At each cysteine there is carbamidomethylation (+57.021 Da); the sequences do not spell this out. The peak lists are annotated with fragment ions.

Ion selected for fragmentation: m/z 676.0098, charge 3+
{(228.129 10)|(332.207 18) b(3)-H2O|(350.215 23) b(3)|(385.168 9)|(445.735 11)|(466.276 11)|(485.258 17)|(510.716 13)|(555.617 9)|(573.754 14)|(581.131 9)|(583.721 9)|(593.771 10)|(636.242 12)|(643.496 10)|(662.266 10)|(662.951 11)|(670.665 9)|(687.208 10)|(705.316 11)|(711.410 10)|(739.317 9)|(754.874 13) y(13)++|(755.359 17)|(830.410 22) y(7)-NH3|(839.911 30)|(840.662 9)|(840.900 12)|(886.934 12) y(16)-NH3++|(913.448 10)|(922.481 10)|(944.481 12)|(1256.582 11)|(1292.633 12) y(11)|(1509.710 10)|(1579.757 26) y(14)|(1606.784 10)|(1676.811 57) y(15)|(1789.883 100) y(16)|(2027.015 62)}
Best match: HVLPASETACLREAWTGK
Confidence: strong
Modifications: only the fixed ones | Theoretical neutral mass: 2025.0102 Da | Explained intensity: 41% | Bond coverage: 5 of 17 | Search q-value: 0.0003 | Precursor neutral mass: 2025.008 Da | Stretches of unproven order: H1-V2, S6-E7, T8-K18

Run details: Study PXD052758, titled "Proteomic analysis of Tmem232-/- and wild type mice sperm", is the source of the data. The sample derives from Mus musculus. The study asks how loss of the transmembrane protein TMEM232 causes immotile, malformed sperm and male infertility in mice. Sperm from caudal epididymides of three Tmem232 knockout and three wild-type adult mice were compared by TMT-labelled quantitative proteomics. Sample conditions: material: sperm from caudal epididymis; time: 8 weeks old; multiplexed genotypes: Tmem232 knockout and wild type. The peptides come from proteins digested with trypsin. These spectra were measured on timsTOF Pro. The software merged each recognised isotope cluster into one peak at charge 1.